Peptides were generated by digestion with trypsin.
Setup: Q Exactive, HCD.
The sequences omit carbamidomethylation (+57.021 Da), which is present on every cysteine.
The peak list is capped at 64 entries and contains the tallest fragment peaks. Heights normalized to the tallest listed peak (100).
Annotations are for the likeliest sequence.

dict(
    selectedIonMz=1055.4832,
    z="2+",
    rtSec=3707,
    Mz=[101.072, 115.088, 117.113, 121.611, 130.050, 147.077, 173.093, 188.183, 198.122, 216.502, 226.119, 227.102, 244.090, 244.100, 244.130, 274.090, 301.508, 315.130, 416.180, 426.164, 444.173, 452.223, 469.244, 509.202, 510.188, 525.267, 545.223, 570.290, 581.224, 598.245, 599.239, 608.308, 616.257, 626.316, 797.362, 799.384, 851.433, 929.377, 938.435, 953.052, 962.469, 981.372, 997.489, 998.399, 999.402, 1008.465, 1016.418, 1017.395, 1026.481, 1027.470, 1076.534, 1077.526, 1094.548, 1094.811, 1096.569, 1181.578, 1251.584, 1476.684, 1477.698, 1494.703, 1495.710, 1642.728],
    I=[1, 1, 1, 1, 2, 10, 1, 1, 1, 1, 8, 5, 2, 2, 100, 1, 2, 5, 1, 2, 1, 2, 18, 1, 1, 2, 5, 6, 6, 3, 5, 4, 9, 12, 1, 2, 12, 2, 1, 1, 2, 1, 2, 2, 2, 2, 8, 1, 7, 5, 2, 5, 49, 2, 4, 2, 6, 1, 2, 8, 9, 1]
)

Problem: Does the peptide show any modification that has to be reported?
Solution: No reportable modification.

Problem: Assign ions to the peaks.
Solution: 244.13 y2, 1094.55 y10, 469.24 y4, 626.32 internal-PPTTQT, 147.08 y1, 1495.71 y14+i, 616.26 b6, 226.12 y2-H2O, 1016.42 b10, 1494.70 y14, 570.29 y5, 1251.58 y12-NH3, 599.24 b6-NH3, 1077.53 y10-NH3, 227.10 y2-NH3, 545.22 b5, 315.13 internal-AEN, 598.25 b6-H2O, 525.27 internal-PPTTQ, 1076.53 y10-H2O, 999.40 b10-NH3, 1181.58 y11, 997.49 y9, 130.05 y1-NH3, 929.38 b9, 1477.70 y14-NH3, 998.40 b10-H2O, 799.38 y7, 416.18 b4, 1476.68 y14-H2O, 444.17 internal-AENE, 173.09 b2, 101.07 immonium Q

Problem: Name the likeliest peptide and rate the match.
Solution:
  TAENEAPESSPPTTQTPQPQ (confident, 99%)

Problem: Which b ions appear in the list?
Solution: b2, b4, b5, b6, b9 and b10.

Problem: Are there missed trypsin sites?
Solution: No.